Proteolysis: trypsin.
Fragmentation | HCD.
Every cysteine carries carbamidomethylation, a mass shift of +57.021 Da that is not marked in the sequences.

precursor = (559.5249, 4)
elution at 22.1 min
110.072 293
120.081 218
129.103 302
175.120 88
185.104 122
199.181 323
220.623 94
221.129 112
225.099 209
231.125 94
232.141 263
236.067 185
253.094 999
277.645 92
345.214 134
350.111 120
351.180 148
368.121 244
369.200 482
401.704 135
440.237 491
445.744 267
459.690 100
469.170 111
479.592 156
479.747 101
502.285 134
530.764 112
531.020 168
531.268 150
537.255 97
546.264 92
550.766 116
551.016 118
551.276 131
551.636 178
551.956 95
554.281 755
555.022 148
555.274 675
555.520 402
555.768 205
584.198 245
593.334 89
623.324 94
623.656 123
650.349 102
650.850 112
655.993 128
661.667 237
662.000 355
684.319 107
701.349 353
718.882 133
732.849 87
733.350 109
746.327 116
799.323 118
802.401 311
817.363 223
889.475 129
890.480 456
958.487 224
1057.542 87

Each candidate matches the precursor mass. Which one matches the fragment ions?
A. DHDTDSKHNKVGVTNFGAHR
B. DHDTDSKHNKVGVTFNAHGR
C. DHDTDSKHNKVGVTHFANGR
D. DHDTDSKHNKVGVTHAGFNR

Candidate B, DHDTDSKHNKVGVTFNAHGR. How many b and y ions does each candidate match? 21 for A, 25 for B, 20 for C and 19 for D.

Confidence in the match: firm
Interpreted peaks:
  175.120 y1
  232.141 y2
  369.200 y3
  185.104 y3^2+
  440.237 y4
  220.623 y4^2+
  554.281 y5
  277.645 y5^2+
  701.349 y6
  351.180 y6^2+
  802.401 y7
  401.704 y7^2+
  958.487 y9
  479.747 y9^2+
  593.334 y11^2+
  650.349 y12^2+
  718.882 y13^2+
  479.592 y13^3+
  623.324 y17^3+
  661.667 y18^3+
  530.764 y19^4+
  253.094 b2
  368.121 b3
  469.170 b4
  584.198 b5
  799.323 b7
  537.255 y5-NH3
  684.319 y6-NH3
  350.111 b3-H2O
  459.690 b8-H2O^2+
  225.099 a2
  555.022 prec-H2O^4+
  110.072 immonium H
  120.081 immonium F
  531.020 y19^4+ 13C
  531.268 y19^4+ 13C2
  623.656 y17^3+ 13C
  650.850 y12^2+ 13C
  662.000 y18^3+ 13C